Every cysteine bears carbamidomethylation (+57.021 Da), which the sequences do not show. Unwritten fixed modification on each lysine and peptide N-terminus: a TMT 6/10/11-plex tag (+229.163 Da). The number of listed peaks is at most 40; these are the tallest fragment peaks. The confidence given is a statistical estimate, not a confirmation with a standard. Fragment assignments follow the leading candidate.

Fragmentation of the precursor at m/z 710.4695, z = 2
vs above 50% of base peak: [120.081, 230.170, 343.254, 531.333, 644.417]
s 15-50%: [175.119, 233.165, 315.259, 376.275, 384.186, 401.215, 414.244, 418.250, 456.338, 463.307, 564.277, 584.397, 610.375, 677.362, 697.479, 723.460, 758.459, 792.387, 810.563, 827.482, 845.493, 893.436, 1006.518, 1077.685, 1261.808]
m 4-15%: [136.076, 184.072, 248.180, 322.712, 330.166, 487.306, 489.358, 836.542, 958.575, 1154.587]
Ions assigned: y(1) = 376.275, y(2) = 463.307, y(3) = 610.375, y(4) = 723.460, y(5) = 836.542, y(7) = 1077.685, b(1) = 343.254, b(2) = 456.338, b(3) = 584.397, b(4) = 697.479, b(5) = 810.563, a(1) = 315.259, Imm-F = 120.081, whole tag = 230.170
Candidate peptides:
1. ILQLIFSK	0.99
PTMs: only the fixed ones
Monoisotopic mass: 1418.9267 Da
Error: -1.6 ppm
Intensity explained: 44%
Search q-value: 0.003
From protein: Dynamin-2 (DNM2, P50570)
Protein positions: 70-77
Neutral mass: 1418.924 Da
Specificity: one end was not made by the enzyme
Order taken from the database: none

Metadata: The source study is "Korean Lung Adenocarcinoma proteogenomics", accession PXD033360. Organism: Homo sapiens. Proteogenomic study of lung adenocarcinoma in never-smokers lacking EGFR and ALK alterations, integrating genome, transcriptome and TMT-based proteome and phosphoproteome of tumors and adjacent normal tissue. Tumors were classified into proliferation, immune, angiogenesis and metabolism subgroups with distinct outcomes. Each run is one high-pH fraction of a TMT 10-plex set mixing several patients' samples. Sample conditions: material: lung tissue; clinical group: never-smoker lung adenocarcinoma without EGFR or ALK alteration; extract: tryptic peptides, high-pH reversed-phase fraction, global proteome; fraction: 23. Enzymatic digestion was performed using trypsin. Precursors were fragmented using HCD; instrument: Q Exactive.